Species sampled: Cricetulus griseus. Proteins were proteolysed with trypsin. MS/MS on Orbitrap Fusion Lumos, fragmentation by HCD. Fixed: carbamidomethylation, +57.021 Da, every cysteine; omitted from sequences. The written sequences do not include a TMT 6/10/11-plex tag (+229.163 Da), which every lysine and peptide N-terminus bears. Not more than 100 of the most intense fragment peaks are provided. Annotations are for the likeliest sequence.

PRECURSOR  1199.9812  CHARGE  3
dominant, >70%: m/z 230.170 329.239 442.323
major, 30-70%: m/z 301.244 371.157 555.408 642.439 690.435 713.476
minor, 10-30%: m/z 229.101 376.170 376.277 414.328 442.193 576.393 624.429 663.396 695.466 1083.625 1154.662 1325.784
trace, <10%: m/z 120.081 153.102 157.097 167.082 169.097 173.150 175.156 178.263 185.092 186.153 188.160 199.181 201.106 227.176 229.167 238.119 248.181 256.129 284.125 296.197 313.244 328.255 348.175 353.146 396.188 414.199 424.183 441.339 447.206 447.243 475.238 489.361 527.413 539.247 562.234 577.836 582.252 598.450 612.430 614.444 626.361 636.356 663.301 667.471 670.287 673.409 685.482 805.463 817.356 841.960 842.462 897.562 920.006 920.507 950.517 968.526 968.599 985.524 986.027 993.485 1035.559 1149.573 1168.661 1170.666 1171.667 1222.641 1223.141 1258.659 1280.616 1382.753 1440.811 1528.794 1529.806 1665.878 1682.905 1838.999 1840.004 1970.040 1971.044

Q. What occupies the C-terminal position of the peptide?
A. Lysine (K)

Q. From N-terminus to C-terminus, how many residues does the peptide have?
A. Residues: 27.

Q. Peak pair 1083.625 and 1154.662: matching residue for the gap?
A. Between the peaks lies a gap of 71.037, matching alanine (A), for which the residue mass is 71.037.

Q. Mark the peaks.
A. 376.28: y1 +K, 489.36: y2 +L, 576.39: y3 +S, 690.44: y4 +N, 805.46: y5 +D, 968.53: y6 +Y, 1325.78: y7 +K, 663.40: y7 2+, 1440.81: y8 +D, 1682.91: y10 +NQ, 841.96: y10 2+, 1839.00: y12 +GV, 920.01: y12 2+, 1970.04: y13 +M, 985.52: y13 2+, 1222.64: y17 2+, 329.24: b1 +V, 442.32: b2 +I, 555.41: b3 +I, 642.44: b4 +S, 713.48: b5 +A, 897.56: b7 +PS, 968.60: b8 +A, 1083.63: b9 +D, 1154.66: b10 +A, 1382.75: b12 +PM, 673.41: y4-NH3, 950.52: y6-H2O, 1665.88: y10-NH3, 624.43: b4-H2O, 695.47: b5-H2O, 301.24: a1, 414.33: a2, 527.41: a3, 614.44: a4, 685.48: a5, 157.10: int GV, 167.08: int PS-H2O, 169.10: int AP, 185.09: int PS, 199.18: int II-CO, 201.11: int PM-CO, 227.18: int II, 229.10: int PM, 238.12: int SAP-H2O, 256.13: int SAP, 284.13: int DAP, 371.16: int PSAD, 376.17: int PMF, 442.19: int PSADA, 447.21: int APMF, 475.24: int PMFV, 539.25: int PSADAP, 636.36: int DKY, 663.30: int PMFVMG, 120.08: immonium F, 230.17: tag ion, 842.46: y10 2+ isotope, 920.51: y12 2+ isotope, 986.03: y13 2+ isotope, 1223.14: y17 2+ isotope, 1840.00: y12 isotope, 1971.04: y13 isotope

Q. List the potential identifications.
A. VIISAPSADAPMFVMGVNQDKYDNSLK
Match probability: 0.99

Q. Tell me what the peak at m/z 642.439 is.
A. m/z: 642.439 | Ion: b4 | Description: the first 4 residues (VIIS), charge 1+

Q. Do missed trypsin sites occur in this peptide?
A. It contains 1, located after K21.

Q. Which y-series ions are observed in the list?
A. y1, y2, y3, y4, y5, y6, y7, y8, y10, y12, y13 and y17.